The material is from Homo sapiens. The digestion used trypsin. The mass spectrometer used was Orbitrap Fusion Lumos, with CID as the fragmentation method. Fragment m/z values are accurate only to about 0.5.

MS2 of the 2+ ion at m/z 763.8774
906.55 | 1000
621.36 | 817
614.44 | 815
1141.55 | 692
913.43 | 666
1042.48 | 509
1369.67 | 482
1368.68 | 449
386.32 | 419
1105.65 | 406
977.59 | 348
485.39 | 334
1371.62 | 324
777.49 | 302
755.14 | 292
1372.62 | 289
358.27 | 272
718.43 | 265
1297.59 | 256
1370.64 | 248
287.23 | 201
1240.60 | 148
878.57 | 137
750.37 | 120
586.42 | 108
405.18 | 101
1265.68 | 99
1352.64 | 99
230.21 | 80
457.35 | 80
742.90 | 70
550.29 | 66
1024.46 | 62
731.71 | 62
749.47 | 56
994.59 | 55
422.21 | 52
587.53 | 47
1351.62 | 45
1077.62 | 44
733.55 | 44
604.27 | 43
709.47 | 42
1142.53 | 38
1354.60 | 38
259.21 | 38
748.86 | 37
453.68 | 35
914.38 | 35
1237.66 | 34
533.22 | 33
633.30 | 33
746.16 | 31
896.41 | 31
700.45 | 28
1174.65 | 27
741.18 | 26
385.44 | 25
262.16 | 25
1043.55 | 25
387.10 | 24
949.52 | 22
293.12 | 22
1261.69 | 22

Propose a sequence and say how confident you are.
(tmt)-GVVEYEAQC(cam)SR
Conf.: 99%

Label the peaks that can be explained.
b6 906.55
y5 621.36
b4 614.44
y9 1141.55
y7 913.43
y8 1042.48
b2 386.32
b8 1105.65
b7 977.59
b3 485.39
b5 777.49
parent-H2O²⁺ 755.14
a2 358.27
b1 287.23
y10 1240.60
a6 878.57
y6 750.37
a4 586.42
y3-NH3 405.18
b9 1265.68
b10 1352.64
y4 550.29
y8-H2O 1024.46
a5 749.47
y3 422.21
a8 1077.62
y5-NH3 604.27
y9 iso1 1142.53
a1 259.21
y7 iso1 914.38
a9 1237.66
y4-NH3 533.22
y7-NH3 896.41
y2 262.16
y8 iso1 1043.55
a7 949.52

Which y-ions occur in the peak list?
y2, y3, y4, y5, y6, y7, y8, y9 and y10.